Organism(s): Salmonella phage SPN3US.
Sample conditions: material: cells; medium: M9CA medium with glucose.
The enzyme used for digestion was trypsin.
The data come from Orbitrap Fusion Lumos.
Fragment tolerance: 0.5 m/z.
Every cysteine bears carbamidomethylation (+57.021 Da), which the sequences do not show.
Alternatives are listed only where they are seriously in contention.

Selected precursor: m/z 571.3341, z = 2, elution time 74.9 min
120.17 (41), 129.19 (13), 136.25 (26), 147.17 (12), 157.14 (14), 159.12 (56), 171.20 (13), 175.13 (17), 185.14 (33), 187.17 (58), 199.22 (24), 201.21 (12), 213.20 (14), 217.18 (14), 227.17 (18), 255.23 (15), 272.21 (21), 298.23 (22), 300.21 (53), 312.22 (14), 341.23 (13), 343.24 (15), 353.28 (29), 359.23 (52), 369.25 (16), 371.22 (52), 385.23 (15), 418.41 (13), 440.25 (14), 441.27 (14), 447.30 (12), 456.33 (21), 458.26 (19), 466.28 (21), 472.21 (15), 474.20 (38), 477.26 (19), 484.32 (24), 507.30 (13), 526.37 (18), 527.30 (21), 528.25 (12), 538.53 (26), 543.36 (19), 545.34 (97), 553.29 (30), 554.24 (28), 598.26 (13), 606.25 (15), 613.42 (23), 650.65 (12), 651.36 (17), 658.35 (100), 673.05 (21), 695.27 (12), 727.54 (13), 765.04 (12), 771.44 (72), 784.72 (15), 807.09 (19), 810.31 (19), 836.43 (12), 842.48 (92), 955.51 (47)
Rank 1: SVIALLADSPR
Conf.: 99%
Elemental formula: C50H88N14O16
Calculated monoisotopic mass: 1140.6503 Da
Error: +3.0 ppm
Intensity explained: 53%
Annotation:
m/z 658.35: y6
m/z 545.34: y5
m/z 842.48: y8
m/z 771.44: y7
m/z 187.17: b2
m/z 159.12: a2
m/z 300.21: b3
m/z 359.23: y3
m/z 371.22: b4
m/z 955.51: y9
m/z 474.20: y4
m/z 353.28: b4-18
m/z 484.32: b5
m/z 272.21: y2 or a3
m/z 466.28: b5-18
m/z 527.30: y5-18
m/z 175.13: y1
m/z 343.24: a4
m/z 157.14: y1-18
m/z 341.23: y3-18